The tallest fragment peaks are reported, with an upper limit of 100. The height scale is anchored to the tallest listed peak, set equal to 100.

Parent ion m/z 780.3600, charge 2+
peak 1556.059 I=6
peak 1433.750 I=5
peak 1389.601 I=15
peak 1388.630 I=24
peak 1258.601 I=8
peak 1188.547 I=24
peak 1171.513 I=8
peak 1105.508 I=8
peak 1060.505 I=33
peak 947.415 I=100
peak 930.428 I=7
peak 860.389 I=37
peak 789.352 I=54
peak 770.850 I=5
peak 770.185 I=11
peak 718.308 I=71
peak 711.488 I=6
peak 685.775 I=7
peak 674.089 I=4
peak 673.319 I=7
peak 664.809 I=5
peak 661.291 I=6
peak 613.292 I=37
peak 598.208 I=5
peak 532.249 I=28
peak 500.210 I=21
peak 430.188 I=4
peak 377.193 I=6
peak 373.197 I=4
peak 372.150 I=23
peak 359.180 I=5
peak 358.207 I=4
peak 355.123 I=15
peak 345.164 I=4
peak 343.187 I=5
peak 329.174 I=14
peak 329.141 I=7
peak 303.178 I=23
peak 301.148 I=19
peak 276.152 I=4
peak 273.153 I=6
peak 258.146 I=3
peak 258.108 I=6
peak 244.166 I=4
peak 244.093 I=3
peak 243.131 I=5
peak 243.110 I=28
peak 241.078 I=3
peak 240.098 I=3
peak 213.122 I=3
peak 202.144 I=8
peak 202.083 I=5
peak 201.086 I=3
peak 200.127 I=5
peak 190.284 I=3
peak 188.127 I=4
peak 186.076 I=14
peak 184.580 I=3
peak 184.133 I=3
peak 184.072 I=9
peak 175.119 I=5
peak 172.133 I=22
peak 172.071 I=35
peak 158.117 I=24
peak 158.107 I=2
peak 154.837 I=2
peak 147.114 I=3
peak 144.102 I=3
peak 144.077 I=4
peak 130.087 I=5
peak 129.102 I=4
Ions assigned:
* 175.119 = y1 +R
* 303.178 = y3 +AG
* 532.249 = y6 +GGD
* 661.291 = y7 +E
* 718.308 = y8 +G
* 789.352 = y9 +A
* 860.389 = y10 +A
* 947.415 = y11 +S
* 1060.505 = y12 +L
* 1188.547 = y13 +Q
* 1388.630 = y15 +AE
* 172.071 = b1 +(+43.01)-Q
* 243.110 = b2 +A
* 372.150 = b3 +E
* 500.210 = b4 +Q
* 613.292 = b5 +L
* 1171.513 = y13-NH3
* 355.123 = b3-NH3
* 144.077 = a1
* 201.086 = internal AE
* 240.098 = internal EQ-H2O
* 244.093 = internal GEG
* 258.108 = internal EQ
Leading candidate: (+43.01)-QAEQLSAAGEGGDAGR
P(correct): 99%
Modified residues: carbamylation on the N-terminus
Calculated mass: 1558.6972 Da
Intensity explained: 65%
Bond coverage: 12 of 15
Observed mass: 1558.705 Da

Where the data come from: The sample derives from Homo sapiens. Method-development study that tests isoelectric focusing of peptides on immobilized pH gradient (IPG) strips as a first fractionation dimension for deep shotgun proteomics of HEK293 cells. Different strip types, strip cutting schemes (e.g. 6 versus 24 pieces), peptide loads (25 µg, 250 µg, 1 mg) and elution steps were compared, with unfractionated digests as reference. Experimental condition: run type: fraction series; strain: HEK293; material: cells; fraction: 03. The digest was prepared with trypsin. MS2 fragmentation method: HCD.